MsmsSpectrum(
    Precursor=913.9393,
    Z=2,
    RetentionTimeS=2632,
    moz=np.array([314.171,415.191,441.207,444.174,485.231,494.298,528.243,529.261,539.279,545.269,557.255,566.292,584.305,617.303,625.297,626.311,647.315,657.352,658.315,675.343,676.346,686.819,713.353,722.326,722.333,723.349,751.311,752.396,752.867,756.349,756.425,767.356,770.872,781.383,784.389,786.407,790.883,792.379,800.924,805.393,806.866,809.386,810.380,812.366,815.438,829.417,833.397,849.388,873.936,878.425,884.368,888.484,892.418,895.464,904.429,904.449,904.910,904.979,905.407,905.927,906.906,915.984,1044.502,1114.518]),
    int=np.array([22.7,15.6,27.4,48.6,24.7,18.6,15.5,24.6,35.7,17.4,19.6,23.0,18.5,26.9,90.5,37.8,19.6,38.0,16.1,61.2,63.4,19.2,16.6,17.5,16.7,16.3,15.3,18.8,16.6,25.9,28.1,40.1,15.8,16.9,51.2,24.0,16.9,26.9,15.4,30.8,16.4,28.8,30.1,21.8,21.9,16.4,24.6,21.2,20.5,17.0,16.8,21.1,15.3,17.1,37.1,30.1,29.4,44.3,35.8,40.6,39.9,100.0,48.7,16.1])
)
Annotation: 528.243 is y4, 625.297 is y5 +P, 756.349 is y6 +M, 1114.518 is y10, 792.379 is y14(2+), 485.231 is b5, 584.305 is b6 +V, 713.353 is b7 +E, 566.292 is b6-H2O, 904.910 is precursor-H2O(2+), 905.407 is precursor-NH3(2+)
ID: EGGIQVEGAVMMPAYM[Oxidation]K - 90%
Modified residues: oxidation on M16
Molecular formula: C78H127N19O25S3
Precursor error: +12.5 ppm
From protein: Trigger factor (tig, A0A5C6KD54)
Position in protein: 183-199

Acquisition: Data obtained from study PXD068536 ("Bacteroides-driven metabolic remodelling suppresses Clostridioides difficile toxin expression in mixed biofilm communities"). Species: Phocaeicola dorei CL02T00C15. The study asks how Bacteroides species change Clostridioides difficile toxin expression in mixed biofilms. Proteomics compares Phocaeicola (Bacteroides) dorei biofilms grown alone with biofilms co-cultured with C. difficile, three biological replicates each. The protein sample was treated with trypsin for digestion. Data were collected on timsTOF Pro.